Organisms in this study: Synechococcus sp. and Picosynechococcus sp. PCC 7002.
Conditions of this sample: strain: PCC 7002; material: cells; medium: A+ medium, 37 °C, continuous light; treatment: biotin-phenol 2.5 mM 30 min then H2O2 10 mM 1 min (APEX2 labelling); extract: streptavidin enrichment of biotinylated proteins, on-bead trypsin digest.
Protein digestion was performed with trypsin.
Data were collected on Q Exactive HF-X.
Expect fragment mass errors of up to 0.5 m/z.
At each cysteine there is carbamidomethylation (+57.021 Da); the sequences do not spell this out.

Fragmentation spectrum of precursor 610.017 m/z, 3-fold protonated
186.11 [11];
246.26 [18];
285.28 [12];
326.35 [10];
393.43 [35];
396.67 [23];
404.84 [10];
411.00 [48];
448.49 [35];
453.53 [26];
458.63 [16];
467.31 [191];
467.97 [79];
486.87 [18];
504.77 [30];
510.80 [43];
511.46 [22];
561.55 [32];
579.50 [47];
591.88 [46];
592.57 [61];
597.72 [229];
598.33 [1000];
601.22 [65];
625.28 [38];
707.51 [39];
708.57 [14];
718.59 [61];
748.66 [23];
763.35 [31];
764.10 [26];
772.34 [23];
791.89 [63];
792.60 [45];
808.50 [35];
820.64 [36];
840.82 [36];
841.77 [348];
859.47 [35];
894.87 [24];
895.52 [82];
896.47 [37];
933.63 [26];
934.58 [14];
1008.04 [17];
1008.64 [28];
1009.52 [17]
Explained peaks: 246.26 y2, 393.43 y3, 579.50 y4, 808.50 y6, 895.52 y7, 448.49 y7++, 1008.64 y8, 285.28 b3, 820.64 b8, 411.00 b8++, 933.63 b9, 467.31 b9++, 718.59 b13++, 841.77 b15++, 896.47 y7 13C, 934.58 b9 13C, 1009.52 y8 13C
Top candidate: GKVPVEPLLSTQWFVK
Match confidence: 0.99
Mods: none
Monoisotopic mass: 1827.0295 Da
Matched intensity: 33%
Bond coverage: 8 of 15